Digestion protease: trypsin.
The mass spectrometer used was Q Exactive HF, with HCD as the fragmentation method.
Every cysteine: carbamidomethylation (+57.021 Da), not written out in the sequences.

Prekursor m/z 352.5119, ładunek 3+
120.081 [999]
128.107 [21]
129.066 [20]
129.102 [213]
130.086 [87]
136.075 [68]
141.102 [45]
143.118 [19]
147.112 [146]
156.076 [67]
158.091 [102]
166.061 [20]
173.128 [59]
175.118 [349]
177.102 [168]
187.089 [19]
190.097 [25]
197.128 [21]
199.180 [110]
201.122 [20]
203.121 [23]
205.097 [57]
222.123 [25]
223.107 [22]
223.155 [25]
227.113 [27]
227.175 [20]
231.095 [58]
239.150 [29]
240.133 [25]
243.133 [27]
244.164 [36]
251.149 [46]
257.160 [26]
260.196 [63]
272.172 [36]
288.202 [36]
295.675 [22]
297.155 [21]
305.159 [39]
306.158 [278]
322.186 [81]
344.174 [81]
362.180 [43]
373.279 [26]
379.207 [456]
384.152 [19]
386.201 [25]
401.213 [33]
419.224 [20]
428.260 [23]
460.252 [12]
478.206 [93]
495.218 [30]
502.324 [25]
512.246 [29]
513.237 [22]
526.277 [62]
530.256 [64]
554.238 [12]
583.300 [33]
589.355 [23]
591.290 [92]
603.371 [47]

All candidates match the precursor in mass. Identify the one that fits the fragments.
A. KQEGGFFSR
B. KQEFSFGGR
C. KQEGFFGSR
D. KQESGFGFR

Candidate D. Matched ions (b and y): 3 for A, 3 for B, 3 for C and 8 for D.

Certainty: 99%
Assignments:
175.118 y1
322.186 y2
379.207 y3
526.277 y4
583.300 y5
257.160 b2
386.201 b3
530.256 b5
158.091 y1-NH3
305.159 y2-NH3
362.180 y3-NH3
239.150 b2-H2O
240.133 b2-NH3
120.081 b2-H2O++
512.246 b5-H2O
177.102 int. GF-CO
205.097 int. GF